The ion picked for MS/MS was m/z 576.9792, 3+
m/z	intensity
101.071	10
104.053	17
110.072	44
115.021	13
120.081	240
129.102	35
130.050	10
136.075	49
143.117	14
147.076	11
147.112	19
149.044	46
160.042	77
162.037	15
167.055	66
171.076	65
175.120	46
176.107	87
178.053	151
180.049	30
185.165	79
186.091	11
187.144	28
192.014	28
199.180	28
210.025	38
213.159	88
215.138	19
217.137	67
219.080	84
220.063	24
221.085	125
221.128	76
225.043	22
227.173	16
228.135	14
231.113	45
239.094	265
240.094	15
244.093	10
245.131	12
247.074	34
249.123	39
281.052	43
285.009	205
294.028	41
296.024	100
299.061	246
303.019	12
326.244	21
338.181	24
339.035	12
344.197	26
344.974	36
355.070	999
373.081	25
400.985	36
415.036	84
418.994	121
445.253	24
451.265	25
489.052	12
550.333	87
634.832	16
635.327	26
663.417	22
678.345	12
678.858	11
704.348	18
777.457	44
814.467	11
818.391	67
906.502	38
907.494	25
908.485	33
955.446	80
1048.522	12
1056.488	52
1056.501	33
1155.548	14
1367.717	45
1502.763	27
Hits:
* FTIVIVTHNMQQAAR [99%]
Modifications: none
Chemical formula: C76H125N23O21S
Precursor mass error: +1.0 ppm
Share of listed intensity explained: 17%
Bonds covered: 10 of 14
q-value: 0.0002
Measured neutral mass: 1727.916 Da
Order not shown by the fragments: F1-T2, M10-Q11, Q12-A14
Fragment annotation:
120.081: imm F
955.446: y8
221.128: a2
818.391: y7
175.120: y1
231.113: b2-H2O
1367.717: y12
110.072: imm H
249.123: b2
1056.501: y9
344.197: b3-H2O
445.253: y4
704.348: y6
104.053: imm M
634.832: y11++
1155.548: y10
101.071: imm Q

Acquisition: Digested with trypsin. Instrument for these spectra: Orbitrap Fusion. The software merged each recognised isotope cluster into one peak at charge 1.